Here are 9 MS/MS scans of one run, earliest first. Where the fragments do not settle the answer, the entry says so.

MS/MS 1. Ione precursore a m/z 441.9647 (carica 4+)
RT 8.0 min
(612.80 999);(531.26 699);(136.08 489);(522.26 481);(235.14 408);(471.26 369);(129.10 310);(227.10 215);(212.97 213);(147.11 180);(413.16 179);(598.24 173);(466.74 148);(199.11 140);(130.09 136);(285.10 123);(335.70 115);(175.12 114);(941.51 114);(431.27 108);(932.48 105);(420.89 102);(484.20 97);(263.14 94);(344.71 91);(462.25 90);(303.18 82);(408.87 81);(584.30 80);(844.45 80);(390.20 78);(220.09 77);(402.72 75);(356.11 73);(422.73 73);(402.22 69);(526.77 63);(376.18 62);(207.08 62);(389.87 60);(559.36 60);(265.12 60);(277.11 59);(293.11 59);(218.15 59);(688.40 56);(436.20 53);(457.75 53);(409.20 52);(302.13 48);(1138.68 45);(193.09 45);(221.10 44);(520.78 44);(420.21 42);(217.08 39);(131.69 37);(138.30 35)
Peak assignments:
| m/z | ion |
|---|---|
| 147.11 | y(1) +K |
| 376.18 | y(3) +ND |
| 844.45 | y(7) |
| 422.73 | y(7)++ |
| 941.51 | y(8) +P |
| 471.26 | y(8)++ |
| 584.30 | y(10)++ +PE |
| 389.87 | y(10)+++ |
| 285.10 | b(2) +HM(+15.99) |
| 413.16 | b(3) +Q |
| 207.08 | b(3)++ |
| 484.20 | b(4) +A |
| 598.24 | b(5) +N |
| 129.10 | y(1)-H2O |
| 130.09 | y(1)-NH3 |
| 462.25 | y(8)-H2O++ |
| 526.77 | y(9)-H2O++ |
| 221.10 | b(2)-CH4SO |
| 390.20 | y(10)+++ iso1 |
Best match: HM(+15.99)QANPEPPKKN(+0.98)NDK
Estimated confidence: 85%
Competing matches: HM(+15.99)QANPEPPKKNN(+0.98)DK [5%]
These differ only in where the modification sits.
Species: Bos taurus

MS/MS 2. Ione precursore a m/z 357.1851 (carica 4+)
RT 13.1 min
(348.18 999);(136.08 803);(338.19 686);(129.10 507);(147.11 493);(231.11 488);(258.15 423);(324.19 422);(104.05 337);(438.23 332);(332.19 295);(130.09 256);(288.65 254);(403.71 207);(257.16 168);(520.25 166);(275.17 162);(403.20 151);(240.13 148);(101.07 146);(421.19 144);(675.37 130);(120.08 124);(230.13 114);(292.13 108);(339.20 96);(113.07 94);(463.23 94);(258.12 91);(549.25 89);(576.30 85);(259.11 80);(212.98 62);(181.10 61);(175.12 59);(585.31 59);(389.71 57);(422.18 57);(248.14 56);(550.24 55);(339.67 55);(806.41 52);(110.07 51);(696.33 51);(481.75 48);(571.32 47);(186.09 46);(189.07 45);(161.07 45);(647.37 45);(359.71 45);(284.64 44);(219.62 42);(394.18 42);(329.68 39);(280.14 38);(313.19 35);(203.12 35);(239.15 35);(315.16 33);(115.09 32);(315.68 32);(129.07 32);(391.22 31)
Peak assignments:
| m/z | ion |
|---|---|
| 147.11 | y(1) +K |
| 275.17 | y(2) +Q |
| 332.19 | y(3) +G |
| 463.23 | y(4) +M |
| 520.25 | y(5) +G |
| 391.22 | b(3) +PRH |
| 576.30 | b(5) +QG |
| 288.65 | b(5)++ |
| 675.37 | b(6) +V |
| 338.19 | b(6)++ |
| 806.41 | b(7) +M |
| 403.71 | b(7)++ |
| 481.75 | b(9)++ +VG |
| 129.10 | y(1)-H2O |
| 130.09 | y(1)-NH3 |
| 257.16 | y(2)-H2O |
| 258.15 | y(2)-NH3 |
| 315.16 | y(3)-NH3 |
| 280.14 | b(5)-NH3++ |
| 329.68 | b(6)-NH3++ |
| 647.37 | a(6) |
| 101.07 | imm. Q |
| 104.05 | imm. M |
| 110.07 | imm. H |
Best match: PRHQGVMVGMGQK at M+1
Estimated confidence: 90%

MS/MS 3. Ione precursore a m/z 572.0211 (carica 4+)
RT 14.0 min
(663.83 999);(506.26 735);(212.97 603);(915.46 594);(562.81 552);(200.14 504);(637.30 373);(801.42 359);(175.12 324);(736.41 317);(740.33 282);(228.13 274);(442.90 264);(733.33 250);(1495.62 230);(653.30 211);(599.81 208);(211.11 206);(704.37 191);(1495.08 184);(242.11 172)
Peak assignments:
| m/z | ion |
|---|---|
| 506.26 | y(5) |
| 653.30 | y(6) +M(+15.99) |
| 740.33 | y(7) +S |
| 599.81 | b(10)++ |
| 663.83 | b(11)++ +Q |
| 442.90 | b(11)+++ |
Best match: SDKKPDREEIQMSSM(+15.99)GSNTK at M+1
Estimated confidence: 80%
Competing matches: SDKKPDREEIQM(+15.99)SSMGSNTK at M+1 [10%]
These differ only in where the modification sits.
Species: Bos taurus

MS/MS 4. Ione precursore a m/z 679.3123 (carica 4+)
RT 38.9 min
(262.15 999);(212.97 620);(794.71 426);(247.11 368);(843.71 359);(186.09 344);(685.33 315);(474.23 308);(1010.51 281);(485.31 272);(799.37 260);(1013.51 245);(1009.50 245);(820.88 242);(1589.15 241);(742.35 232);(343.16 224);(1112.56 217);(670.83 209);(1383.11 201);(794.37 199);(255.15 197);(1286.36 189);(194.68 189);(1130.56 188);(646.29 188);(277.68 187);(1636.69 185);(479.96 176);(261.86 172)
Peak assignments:
| m/z | ion |
|---|---|
| 262.15 | y(2) +SR |
| 474.23 | y(4) +PD |
| 685.33 | y(6) +PN |
| 343.16 | y(6)++ |
| 799.37 | y(7) +N |
| 1009.50 | y(9) +PL |
| 742.35 | y(19)+++ |
| 794.37 | y(21)+++ +GV |
| 186.09 | b(2) +AN |
| 794.71 | y(21)+++ iso1 |
| 1010.51 | y(9) iso1 |
Best match: ANM(+15.99)GVSREDVTFEDHPLNPNPDSR at M+1
Estimated confidence: 85%
Competing matches: none of these [15%]
Species: Bos taurus

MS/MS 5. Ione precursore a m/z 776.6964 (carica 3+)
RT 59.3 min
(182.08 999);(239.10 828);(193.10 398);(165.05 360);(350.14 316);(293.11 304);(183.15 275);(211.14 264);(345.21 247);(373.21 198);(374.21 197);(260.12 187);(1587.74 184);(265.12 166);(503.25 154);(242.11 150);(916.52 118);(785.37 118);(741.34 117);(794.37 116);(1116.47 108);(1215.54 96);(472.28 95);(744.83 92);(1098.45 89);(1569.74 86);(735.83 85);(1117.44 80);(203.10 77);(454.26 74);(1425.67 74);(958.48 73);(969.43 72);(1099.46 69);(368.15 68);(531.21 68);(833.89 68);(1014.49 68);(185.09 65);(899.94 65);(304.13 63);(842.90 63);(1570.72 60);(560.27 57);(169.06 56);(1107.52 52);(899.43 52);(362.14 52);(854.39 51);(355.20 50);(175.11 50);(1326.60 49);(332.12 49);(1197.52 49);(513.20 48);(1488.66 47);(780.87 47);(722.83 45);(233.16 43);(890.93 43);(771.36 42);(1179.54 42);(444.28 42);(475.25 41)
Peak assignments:
| m/z | ion |
|---|---|
| 182.08 | y(1) +Y |
| 239.10 | y(2) +G |
| 368.15 | y(3) +E |
| 531.21 | y(4) +Y |
| 741.34 | y(6) +PI |
| 203.10 | b(2) +TT |
| 260.12 | b(3) +G |
| 373.21 | b(4) +I |
| 472.28 | b(5) +V |
| 1488.66 | b(15) |
| 744.83 | b(15)++ |
| 1587.74 | b(16) +V |
| 794.37 | b(16)++ |
| 842.90 | b(17)++ +P |
| 899.43 | b(18)++ +I |
| 350.14 | y(3)-H2O |
| 513.20 | y(4)-H2O |
| 969.43 | y(18)-H2O++ |
| 185.09 | b(2)-H2O |
| 242.11 | b(3)-H2O |
| 355.20 | b(4)-H2O |
| 454.26 | b(5)-H2O |
| 735.83 | b(15)-H2O++ |
| 785.37 | b(16)-H2O++ |
| 833.89 | b(17)-H2O++ |
| 175.11 | a(2) |
| 345.21 | a(4) |
| 444.28 | a(5) |
| 183.15 | internal PI-CO |
| 211.14 | internal PI |
| 265.12 | internal YE-CO |
| 293.11 | internal YE |
| 362.14 | internal VM(+15.99)D |
| 374.21 | internal PIY |
| 503.25 | internal PIYE |
| 560.27 | internal PIYEG |
| 899.94 | b(18)++ iso1 |
Best match: TTGIVM(+15.99)DSGDGVTHTVPIYEGY
Estimated confidence: 95%

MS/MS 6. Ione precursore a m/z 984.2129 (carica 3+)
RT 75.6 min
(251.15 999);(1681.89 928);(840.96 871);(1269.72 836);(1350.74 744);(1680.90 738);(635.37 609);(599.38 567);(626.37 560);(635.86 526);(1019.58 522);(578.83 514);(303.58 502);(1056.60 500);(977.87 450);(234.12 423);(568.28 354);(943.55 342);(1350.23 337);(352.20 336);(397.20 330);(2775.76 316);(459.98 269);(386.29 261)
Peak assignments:
| m/z | ion |
|---|---|
| 599.38 | y(5) |
| 1056.60 | y(10) |
| 1680.90 | y(16) |
| 840.96 | y(16)++ |
| 1350.23 | y(25)++ |
| 251.15 | b(2) +IH |
| 352.20 | b(3) +T |
| 568.28 | b(5) +TD |
| 1019.58 | b(9) |
| 578.83 | b(10)++ +H |
| 1269.72 | b(11) +L |
| 635.37 | b(11)++ |
| 626.37 | b(11)-H2O++ |
| 977.87 | precursor-H2O+++ |
| 397.20 | internal PGLE |
| 1350.74 | y(25)++ iso1 |
| 1681.89 | y(16) iso1 |
Best match: IHTTDKILPHLPGLEDLGVEATPLELK at M+1
Estimated confidence: 90%
Species: Bos taurus

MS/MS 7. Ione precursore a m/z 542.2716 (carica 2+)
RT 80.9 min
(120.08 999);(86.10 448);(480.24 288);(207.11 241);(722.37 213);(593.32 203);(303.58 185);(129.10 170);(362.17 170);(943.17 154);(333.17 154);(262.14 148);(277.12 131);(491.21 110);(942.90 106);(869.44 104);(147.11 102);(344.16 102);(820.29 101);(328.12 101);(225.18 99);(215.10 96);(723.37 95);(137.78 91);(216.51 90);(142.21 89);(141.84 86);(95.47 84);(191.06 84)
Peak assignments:
| m/z | ion |
|---|---|
| 147.11 | y(1) +K |
| 262.14 | y(2) +D |
| 333.17 | y(3) +A |
| 480.24 | y(4) +F |
| 593.32 | y(5) +L |
| 722.37 | y(6) +E |
| 869.44 | y(7) +F |
| 215.10 | b(2) +(+27.99)-VS |
| 362.17 | b(3) +F |
| 491.21 | b(4) +E |
| 129.10 | y(1)-H2O |
| 344.16 | b(3)-H2O |
| 277.12 | internal FE |
| 86.10 | imm. L/I |
| 120.08 | imm. F |
Best match: (+27.99)-VSFELFADK
Estimated confidence: 85%
Competing matches: none of these [15%]

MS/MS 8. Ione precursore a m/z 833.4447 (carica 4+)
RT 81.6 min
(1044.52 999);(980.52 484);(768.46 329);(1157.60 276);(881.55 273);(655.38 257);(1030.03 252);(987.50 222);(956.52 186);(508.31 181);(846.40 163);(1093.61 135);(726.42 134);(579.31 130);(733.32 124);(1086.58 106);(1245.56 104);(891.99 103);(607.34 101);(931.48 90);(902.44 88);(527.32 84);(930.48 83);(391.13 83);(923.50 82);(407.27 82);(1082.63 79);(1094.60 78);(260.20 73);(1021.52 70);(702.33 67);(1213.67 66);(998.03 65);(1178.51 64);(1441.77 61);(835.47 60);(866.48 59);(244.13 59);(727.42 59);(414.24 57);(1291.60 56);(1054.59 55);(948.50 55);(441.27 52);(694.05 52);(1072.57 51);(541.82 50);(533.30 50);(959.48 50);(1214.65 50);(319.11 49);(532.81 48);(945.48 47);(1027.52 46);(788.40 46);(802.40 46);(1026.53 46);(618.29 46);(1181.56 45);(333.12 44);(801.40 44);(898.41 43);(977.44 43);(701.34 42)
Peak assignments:
| m/z | ion |
|---|---|
| 260.20 | y(2) +LK |
| 407.27 | y(3) +F |
| 508.31 | y(4) +T |
| 655.38 | y(5) +F |
| 768.46 | y(6) +L |
| 881.55 | y(7) +L |
| 441.27 | y(7)++ |
Best match: ANATVDGLEQGYVVC(+71.04)PSEKRFLLLFTFLK at M+1
Estimated confidence: 50%
Competing matches: AN(+0.98)ATVDGLEQGYVVC(+71.04)PSEKRFLLLFTFLK [5%]; none of these [45%]
The 1 Da shift has two readings: isotope or deamidation.

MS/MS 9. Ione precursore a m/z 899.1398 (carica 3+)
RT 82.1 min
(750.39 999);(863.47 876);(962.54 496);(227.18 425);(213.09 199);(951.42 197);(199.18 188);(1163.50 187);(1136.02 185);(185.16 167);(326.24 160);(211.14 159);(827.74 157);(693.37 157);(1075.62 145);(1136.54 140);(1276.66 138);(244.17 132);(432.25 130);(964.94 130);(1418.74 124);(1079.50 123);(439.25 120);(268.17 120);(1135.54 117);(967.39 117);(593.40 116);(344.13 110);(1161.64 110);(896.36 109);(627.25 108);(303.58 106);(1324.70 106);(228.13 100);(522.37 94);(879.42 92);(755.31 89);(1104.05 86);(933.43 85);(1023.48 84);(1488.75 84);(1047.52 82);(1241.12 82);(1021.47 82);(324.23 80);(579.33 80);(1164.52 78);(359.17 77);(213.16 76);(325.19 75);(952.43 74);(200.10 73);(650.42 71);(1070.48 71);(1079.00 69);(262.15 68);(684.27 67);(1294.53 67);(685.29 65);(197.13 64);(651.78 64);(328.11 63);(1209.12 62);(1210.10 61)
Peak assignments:
| m/z | ion |
|---|---|
| 262.15 | y(2) +SR |
| 432.25 | y(4) +GL |
| 579.33 | y(5) +F |
| 693.37 | y(6) +N |
| 750.39 | y(7) +G |
| 863.47 | y(8) +I |
| 962.54 | y(9) +V |
| 1075.62 | y(10) +L |
| 1418.74 | y(13) +PDM |
| 1136.54 | y(22)++ |
| 227.18 | b(2) +II |
| 326.24 | b(3) +V |
| 522.37 | b(5) +PV |
| 593.40 | b(6) +A |
| 650.42 | b(7) +G |
| 1161.64 | b(12) |
| 1276.66 | b(13) +D |
| 1488.75 | b(15) +PD |
| 199.18 | a(2) |
| 185.16 | internal IV-CO |
| 197.13 | internal VP |
| 213.09 | internal DP |
| 213.16 | internal IV |
| 228.13 | internal VAG |
| 268.17 | internal PVA |
| 325.19 | internal PVAG |
| 328.11 | internal DPD |
| 344.13 | internal PDM |
| 627.25 | internal PGGWND |
Best match: IIVPVAGPGGWNDPDMLVIGNFGLSR at M+1
Estimated confidence: 99%
Species: Bos taurus

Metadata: Taxonomy: Bos taurus. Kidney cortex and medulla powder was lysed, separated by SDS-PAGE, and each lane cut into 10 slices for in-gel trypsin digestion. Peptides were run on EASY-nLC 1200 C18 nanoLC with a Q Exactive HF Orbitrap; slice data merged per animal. Experimental condition: strain: German Holstein; material: kidney cortex and medulla; medium: total mixed ration, 15% crude protein. The proteins underwent trypsin digestion. Data acquired on Q Exactive HF.